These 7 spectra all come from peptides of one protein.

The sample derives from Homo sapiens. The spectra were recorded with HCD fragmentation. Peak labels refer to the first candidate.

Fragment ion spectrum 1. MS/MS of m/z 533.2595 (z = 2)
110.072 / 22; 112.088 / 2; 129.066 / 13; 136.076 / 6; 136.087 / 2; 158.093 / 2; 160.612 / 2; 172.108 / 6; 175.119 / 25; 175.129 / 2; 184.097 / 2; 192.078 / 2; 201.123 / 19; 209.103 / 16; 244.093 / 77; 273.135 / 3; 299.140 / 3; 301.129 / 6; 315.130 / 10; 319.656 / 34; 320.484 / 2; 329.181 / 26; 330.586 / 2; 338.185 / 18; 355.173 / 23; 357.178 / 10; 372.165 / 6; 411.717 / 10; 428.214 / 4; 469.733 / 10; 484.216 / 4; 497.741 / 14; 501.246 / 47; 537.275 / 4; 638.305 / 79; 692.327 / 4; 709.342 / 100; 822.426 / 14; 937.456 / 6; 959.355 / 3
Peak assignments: imm(H) at 110.072, imm(R-NH3) at 112.088, b2 at 129.066, imm(Y) at 136.076, y1-NH3 at 158.093, y1 at 175.119, int. AH at 209.103, b3 at 244.093, int. HY-CO at 273.135, int. HY at 301.129, y4++ at 319.656, a4 at 329.181, y2 at 338.185, y5++ at 355.173, b4 at 357.178, int. AHY at 372.165, y6++ at 411.717, b5 at 428.214, y3-NH3 at 484.216, y8++ at 497.741, y3 at 501.246, y4 at 638.305, y5 at 709.342, y6 at 822.426, y7 at 937.456
Candidate: AGDIAHYYR
Est. probability: 99%
Lower-ranked matches: n/a

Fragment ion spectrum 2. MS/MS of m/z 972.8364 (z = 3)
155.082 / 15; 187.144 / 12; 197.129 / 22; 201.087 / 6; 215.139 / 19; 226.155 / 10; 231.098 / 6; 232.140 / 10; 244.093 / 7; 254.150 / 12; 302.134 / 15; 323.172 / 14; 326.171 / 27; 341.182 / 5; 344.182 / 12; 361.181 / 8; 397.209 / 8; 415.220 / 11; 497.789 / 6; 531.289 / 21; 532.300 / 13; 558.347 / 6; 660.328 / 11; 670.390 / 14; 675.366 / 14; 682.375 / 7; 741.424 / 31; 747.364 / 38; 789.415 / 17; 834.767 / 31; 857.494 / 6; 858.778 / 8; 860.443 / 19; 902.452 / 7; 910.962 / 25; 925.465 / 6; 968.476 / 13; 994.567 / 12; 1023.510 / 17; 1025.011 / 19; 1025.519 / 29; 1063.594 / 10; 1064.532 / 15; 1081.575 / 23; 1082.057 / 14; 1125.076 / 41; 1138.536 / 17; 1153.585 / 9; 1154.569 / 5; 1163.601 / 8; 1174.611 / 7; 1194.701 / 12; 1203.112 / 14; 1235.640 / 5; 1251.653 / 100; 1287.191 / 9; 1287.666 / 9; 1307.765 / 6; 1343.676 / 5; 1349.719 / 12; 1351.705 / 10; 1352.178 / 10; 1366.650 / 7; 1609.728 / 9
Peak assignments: y2 at 232.140, int. PGV at 254.150, int. TEA at 302.134, int. LTE-H2O at 326.171, int. PGVS at 341.182, int. LTE at 344.182, y3 at 361.181, int. LTEA at 415.220, b9++ at 497.789, y5 at 531.289, b10-H2O++ at 532.300, y6 at 660.328, b5 at 670.390, b6 at 741.424, y7 at 747.364, y8 at 860.443, b9 at 994.567, y9 at 1023.510, b10-H2O at 1063.594, y10 at 1138.536, b12 at 1307.765, y12 at 1366.650, y14 at 1609.728
Candidate: [Acetyl]-RKLTEAPGVSILDQDLDYLSEGLEGR
Est. probability: 98%
Lower-ranked matches: n/a

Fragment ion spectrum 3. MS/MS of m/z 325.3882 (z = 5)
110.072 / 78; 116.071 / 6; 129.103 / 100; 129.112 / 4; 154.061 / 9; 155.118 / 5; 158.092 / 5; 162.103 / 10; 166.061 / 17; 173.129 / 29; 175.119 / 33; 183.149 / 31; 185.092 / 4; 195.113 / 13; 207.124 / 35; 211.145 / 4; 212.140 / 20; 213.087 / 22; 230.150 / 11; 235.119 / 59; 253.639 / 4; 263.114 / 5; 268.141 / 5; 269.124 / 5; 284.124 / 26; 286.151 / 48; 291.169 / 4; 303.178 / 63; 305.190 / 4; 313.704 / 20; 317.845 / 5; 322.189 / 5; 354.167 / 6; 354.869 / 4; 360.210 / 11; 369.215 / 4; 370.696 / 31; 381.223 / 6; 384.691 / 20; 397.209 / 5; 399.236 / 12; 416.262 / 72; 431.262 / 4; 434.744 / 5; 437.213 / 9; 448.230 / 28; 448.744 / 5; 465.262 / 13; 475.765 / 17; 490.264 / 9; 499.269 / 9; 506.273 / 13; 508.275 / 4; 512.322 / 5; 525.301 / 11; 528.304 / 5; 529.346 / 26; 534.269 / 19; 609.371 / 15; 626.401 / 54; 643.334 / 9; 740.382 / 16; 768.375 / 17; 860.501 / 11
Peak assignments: imm(H) at 110.072, imm(R) at 129.112, y1-NH3 at 158.092, y1 at 175.119, int. PL-CO at 183.149, int. PD-CO at 185.092, int. HP-CO at 207.124, int. PL at 211.145, b2-H2O at 212.140, int. PD at 213.087, b2 at 230.150, int. HP at 235.119, int. PDA at 284.124, y2-NH3 at 286.151, y2 at 303.178, y5-NH3++ at 305.190, y5++ at 313.704, int. AIH at 322.189, int. PDAI at 397.209, y3-NH3 at 399.236, y3 at 416.262, int. DAIH at 437.213, y12+++ at 465.262, b9-H2O++ at 490.264, b9++ at 499.269, y4-NH3 at 512.322, y4 at 529.346, int. PDAIH at 534.269, y5-NH3 at 609.371, y5 at 626.401
Candidate: TKPDAIHPHPLLQR
Est. probability: 98%
Lower-ranked matches: n/a

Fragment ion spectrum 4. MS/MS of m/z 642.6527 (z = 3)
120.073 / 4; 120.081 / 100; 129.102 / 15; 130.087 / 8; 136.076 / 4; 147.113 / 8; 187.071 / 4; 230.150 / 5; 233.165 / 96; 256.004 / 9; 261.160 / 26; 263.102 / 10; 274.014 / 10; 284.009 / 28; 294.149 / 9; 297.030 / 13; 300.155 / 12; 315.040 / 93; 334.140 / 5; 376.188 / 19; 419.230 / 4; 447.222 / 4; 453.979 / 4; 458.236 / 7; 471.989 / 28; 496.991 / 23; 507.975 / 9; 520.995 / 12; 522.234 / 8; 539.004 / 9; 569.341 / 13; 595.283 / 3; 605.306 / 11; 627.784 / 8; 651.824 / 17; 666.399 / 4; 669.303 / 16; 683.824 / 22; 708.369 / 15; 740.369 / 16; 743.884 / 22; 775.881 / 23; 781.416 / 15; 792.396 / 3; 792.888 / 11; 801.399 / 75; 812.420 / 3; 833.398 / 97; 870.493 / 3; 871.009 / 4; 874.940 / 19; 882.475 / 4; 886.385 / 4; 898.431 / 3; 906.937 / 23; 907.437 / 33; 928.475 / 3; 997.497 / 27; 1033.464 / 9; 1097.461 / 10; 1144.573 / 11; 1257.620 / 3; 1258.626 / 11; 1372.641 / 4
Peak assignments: imm(F) at 120.081, y1-H2O at 129.102, y1-NH3 at 130.087, y1 at 147.113, int. DA at 187.071, y2-CH4SO at 230.150, a2 at 233.165, b2 at 261.160, int. FD at 263.102, y2 at 294.149, int. DAL at 300.155, int. FDA at 334.140, b3 at 376.188, a4 at 419.230, b4 at 447.222, y5-CH4SO at 458.236, y5 at 522.234, y6-CH4SO at 605.306, y12-CH4SO++ at 651.824, y6 at 669.303, y12++ at 683.824, y13-CH4SO++ at 708.369, y13++ at 740.369, y14-CH4SO++ at 743.884, y14++ at 775.881, y15-CH4SO++ at 801.399, y15++ at 833.398, y16-CH4SO++ at 874.940, y16-NH3++ at 898.431, y16++ at 906.937, y16++ isotope at 907.437, y10-CH4SO at 1033.464, y10 at 1097.461
Candidate: LFDALLRPDTDFGGNM[Oxidation]K
Est. probability: 99%
Lower-ranked matches: n/a

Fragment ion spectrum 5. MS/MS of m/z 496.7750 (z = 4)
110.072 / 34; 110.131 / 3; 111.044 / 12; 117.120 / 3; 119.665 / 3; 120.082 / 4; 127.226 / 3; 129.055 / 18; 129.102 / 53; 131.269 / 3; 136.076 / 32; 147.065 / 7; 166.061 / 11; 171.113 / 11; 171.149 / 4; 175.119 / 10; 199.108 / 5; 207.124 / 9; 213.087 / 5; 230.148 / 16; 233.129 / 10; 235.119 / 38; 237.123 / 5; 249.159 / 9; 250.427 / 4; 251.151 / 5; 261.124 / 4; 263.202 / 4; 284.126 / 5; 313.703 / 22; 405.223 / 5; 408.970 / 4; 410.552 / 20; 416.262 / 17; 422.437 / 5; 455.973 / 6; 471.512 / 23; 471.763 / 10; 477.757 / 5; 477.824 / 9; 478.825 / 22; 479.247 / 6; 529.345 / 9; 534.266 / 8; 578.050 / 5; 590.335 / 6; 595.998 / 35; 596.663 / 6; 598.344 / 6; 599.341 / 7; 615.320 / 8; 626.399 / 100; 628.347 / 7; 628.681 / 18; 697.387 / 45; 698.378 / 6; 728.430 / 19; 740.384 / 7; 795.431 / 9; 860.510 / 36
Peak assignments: imm(H) at 110.072, imm(Y) at 136.076, a2 at 171.113, y1 at 175.119, b2 at 199.108, int. HP-CO at 207.124, int. PD at 213.087, int. TK at 230.148, int. PY-CO at 233.129, int. HP at 235.119, int. IH at 251.151, int. PY at 261.124, int. PDA at 284.126, y5++ at 313.703, y3 at 416.262, y16++++ at 471.512, y16++++ isotope at 471.763, y4 at 529.345, int. PDAIH at 534.266, y15+++ at 595.998, y5 at 626.399, y16+++ at 628.347, y12++ at 697.387, y7 at 860.510
Candidate: TPYTKPDAIHPHPLLQR
Est. probability: 99%
Lower-ranked matches: n/a

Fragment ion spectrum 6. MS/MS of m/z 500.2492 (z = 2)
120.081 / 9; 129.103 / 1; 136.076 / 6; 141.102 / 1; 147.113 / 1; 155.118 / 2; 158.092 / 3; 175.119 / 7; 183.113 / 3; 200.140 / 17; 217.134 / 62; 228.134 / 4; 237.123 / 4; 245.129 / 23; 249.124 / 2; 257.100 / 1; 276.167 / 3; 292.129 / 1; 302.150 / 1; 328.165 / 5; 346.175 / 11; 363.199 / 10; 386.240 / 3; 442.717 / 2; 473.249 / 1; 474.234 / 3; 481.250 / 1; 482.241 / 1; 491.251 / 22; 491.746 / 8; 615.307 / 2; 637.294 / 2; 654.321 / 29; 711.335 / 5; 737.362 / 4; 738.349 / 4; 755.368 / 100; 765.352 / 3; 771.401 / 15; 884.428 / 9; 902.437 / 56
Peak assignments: imm(F) at 120.081, imm(Y) at 136.076, y1-NH3 at 158.092, y1 at 175.119, a2 at 217.134, b2 at 245.129, int. FT at 249.124, y2 at 276.167, int. YQ at 292.129, b3-H2O at 328.165, b3 at 346.175, y3 at 363.199, y7-H2O++ at 442.717, y4-H2O at 473.249, y4-NH3 at 474.234, b5 at 637.294, y5 at 654.321, y6-H2O at 737.362, y6-NH3 at 738.349, y6 at 755.368, y7-H2O at 884.428, y7 at 902.437
Candidate: PFTYQSTR
Est. probability: 99%
Lower-ranked matches: n/a

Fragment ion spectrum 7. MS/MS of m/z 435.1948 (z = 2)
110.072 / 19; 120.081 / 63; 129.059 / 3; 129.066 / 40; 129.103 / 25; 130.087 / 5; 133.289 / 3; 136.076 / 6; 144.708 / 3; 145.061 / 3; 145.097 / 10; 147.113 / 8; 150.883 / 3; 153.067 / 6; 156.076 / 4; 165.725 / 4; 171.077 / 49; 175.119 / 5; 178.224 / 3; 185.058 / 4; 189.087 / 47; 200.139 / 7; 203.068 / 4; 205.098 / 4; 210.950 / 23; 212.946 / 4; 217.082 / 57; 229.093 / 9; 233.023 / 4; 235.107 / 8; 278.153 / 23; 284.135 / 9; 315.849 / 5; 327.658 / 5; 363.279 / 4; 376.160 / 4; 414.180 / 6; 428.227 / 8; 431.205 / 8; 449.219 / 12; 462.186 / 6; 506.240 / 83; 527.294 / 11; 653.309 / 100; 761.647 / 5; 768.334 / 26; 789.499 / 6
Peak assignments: imm(F) at 120.081, y1-H2O at 129.103, y1-NH3 at 130.087, y1 at 147.113, a2 at 189.087, int. FG at 205.098, b2 at 217.082, int. GGN at 229.093, y2 at 278.153, y7-NH3++ at 376.160, y4-H2O at 431.205, y4 at 449.219, y5 at 506.240, y6 at 653.309, y7 at 768.334
Candidate: TDFGGNMK
Est. probability: 99%
Lower-ranked matches: n/a

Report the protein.
Oxidative stress-induced growth inhibitor 1 (OSGIN1, Q9UJX0).

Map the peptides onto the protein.
TPYTKPDAIHPHPLLQR (39-55), TKPDAIHPHPLLQR (42-55), RKLTEAPGVSILDQDLDYLSEGLEGR (55-80), LFDALLRPDTDFGGNMK (88-104), TDFGGNMK (97-104), AGDIAHYYR (172-180), PFTYQSTR (431-438).

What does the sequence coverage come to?
16% of the protein: 76 of 477 residues.